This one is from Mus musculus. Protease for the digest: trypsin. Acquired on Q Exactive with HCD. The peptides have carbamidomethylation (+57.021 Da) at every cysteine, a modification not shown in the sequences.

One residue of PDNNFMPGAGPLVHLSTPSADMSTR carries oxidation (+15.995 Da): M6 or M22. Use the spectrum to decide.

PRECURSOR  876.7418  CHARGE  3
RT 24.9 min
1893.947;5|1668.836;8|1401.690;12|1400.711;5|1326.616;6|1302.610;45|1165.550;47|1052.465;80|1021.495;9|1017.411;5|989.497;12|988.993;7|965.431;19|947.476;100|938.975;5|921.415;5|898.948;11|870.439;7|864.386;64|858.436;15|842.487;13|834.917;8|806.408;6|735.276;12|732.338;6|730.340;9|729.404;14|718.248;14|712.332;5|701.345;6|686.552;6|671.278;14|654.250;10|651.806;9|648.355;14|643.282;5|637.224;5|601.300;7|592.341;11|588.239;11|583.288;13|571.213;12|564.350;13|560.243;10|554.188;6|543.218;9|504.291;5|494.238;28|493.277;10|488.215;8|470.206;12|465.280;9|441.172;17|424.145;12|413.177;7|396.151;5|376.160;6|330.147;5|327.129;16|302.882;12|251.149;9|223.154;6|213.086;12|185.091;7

The modification sits at M6, so the peptide is PDNNFM(ox)PGAGPLVHLSTPSADMSTR. Fits M6, not M22: y8 at 864.386, y19++ at 947.476 and y10 at 1052.465.

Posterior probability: 0.99
Annotated peaks: y4 (494.24), y8 (864.39), y9 (965.43), y10 (1052.47), y11 (1165.55), y12 (1302.61), y12++ (651.81), y13 (1401.69), y13++ (701.35), y15++ (806.41), y16 (1668.84), y16++ (834.92), y17++ (870.44), y18++ (898.95), y19 (1893.95), y19++ (947.48), b2 (213.09), b3 (327.13), b4 (441.17), b5 (588.24), b6 (735.28), b10 (1017.41), b13 (1326.62), b14++ (732.34), b4-NH3 (424.15), b5-NH3 (571.21), b6-CH4SO (671.28), b6-NH3 (718.25), a2 (185.09), a4 (413.18), a5 (560.24), int HL-CO (223.15), int HL (251.15), int NNF (376.16), int PGAGPL (493.28)